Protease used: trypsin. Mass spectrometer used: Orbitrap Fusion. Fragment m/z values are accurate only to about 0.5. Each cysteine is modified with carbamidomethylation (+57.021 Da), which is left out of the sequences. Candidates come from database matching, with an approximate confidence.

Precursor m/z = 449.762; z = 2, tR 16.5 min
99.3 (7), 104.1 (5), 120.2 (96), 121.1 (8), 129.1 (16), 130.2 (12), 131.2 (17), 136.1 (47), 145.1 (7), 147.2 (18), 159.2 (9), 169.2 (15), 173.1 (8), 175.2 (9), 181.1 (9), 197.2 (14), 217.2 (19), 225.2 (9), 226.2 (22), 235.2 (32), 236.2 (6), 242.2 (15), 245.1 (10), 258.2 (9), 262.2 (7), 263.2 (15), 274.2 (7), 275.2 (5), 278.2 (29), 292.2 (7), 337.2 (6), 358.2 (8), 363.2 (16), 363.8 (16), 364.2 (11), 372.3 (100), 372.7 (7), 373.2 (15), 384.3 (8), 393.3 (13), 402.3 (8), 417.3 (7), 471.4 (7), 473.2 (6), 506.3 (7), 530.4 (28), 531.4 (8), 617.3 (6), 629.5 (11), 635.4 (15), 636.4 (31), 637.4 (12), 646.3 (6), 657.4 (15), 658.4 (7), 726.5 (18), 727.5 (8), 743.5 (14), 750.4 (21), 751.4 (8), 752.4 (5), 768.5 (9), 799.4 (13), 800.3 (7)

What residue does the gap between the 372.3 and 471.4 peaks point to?
Taking the difference yields 99.1, in agreement with valine (V), residue mass 99.1.

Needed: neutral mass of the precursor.
Take the m/z, subtract 1.00728, multiply what remains by 2, and you get 897.509 Da.

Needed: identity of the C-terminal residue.
Lysine, i.e. K.

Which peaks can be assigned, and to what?
147.2 y(1) +K, 372.3 y(3) +PQ, 471.4 y(4) +V, 657.4 y(5) +W, 393.3 y(6)^2 +Q, 242.2 b(2) +IQ, 129.1 y(1)-18, 258.2 y(2)-17, 768.5 y(6)-17, 225.2 b(2)-17, 159.2 W immonium, 658.4 y(5) M+1

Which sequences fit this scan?
IQWVPQK
Confidence: 99%

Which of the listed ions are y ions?
y1, y3, y4, y5 and y6.